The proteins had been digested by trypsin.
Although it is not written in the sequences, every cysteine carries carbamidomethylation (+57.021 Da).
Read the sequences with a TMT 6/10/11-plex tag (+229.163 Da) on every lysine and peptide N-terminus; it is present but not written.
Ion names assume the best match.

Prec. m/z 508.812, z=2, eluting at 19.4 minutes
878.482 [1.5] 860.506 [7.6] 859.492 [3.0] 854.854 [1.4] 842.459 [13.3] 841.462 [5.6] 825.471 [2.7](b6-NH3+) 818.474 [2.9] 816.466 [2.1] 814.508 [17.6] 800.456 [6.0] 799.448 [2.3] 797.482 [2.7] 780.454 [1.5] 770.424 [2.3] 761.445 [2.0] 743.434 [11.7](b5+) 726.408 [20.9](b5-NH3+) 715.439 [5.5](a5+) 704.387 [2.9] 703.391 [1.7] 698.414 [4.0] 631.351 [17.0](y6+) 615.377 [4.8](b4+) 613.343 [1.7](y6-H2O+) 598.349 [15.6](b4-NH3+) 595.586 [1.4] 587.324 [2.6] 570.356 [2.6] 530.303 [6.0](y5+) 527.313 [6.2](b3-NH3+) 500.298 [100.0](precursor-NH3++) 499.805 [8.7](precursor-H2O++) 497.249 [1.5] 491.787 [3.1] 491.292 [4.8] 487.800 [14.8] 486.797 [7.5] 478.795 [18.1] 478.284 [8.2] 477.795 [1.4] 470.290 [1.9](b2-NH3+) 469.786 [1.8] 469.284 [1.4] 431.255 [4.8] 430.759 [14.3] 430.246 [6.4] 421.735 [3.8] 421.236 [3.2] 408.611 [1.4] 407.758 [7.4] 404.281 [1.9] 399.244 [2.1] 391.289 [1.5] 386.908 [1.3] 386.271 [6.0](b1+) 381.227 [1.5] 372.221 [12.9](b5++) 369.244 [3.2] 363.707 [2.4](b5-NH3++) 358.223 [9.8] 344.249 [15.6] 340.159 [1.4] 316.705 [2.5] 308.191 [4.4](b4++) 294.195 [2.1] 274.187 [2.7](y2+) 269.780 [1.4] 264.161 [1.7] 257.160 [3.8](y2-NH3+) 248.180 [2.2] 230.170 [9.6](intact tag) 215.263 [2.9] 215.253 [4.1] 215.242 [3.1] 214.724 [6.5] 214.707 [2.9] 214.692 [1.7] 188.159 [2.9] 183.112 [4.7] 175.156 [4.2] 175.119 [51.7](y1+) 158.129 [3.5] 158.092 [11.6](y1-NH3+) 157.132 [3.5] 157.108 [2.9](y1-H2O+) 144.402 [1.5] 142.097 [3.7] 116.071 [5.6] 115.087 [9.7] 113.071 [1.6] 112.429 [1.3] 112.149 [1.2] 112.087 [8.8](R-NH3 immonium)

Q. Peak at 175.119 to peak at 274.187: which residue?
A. They sit 99.068 apart, and that matches valine (V) (residue mass 99.068).

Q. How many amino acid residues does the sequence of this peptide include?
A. Residues: 7.

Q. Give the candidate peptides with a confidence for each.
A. RTGAQVR
Match probability: 85%
Other candidates: anything else 15%

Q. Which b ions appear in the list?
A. b1, b4 and b5.

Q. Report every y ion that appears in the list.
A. y1, y2, y5 and y6.